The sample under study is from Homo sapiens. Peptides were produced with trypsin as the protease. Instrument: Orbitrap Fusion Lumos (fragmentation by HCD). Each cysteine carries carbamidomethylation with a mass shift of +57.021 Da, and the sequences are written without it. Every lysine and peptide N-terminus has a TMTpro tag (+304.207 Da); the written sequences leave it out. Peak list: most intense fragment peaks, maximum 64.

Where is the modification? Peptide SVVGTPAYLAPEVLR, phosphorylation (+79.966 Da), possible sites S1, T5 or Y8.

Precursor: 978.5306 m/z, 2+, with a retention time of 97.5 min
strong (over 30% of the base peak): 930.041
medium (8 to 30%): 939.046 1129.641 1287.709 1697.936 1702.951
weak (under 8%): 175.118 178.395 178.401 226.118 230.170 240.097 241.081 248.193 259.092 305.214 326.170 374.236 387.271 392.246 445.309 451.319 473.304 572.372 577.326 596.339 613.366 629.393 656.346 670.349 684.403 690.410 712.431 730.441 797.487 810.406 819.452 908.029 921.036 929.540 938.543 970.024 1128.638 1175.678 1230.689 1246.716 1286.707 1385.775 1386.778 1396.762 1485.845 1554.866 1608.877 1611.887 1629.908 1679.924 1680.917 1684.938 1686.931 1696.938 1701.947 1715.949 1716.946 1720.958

b3 at 670.349, y12 at 1286.707 and y13 at 1385.775 can be explained by S1 but not by T5. Placement on S1 fits y10 at 1128.638, y12 at 1286.707 and y13 at 1385.775; placement on Y8 does not. S1 is the site: S[+79.9663]VVGTPAYLAPEVLR.

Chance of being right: 99%
Peak labels: y10 1128.638 | prec-H3PO4²⁺ 929.540 | b2-H3PO4 473.304 | y12 1286.707 | b3-H3PO4 572.372 | b5-H3PO4 730.441 | y1 175.118 | y5 613.366 | y13 1385.775 | y6 684.403 | tag ion 305.214 | prec-NH3²⁺ 970.024 | y3 387.271 | b5-H2O 810.406 | y7 797.487 | b3 670.349 | b4-H3PO4 629.393 | y5-NH3 596.339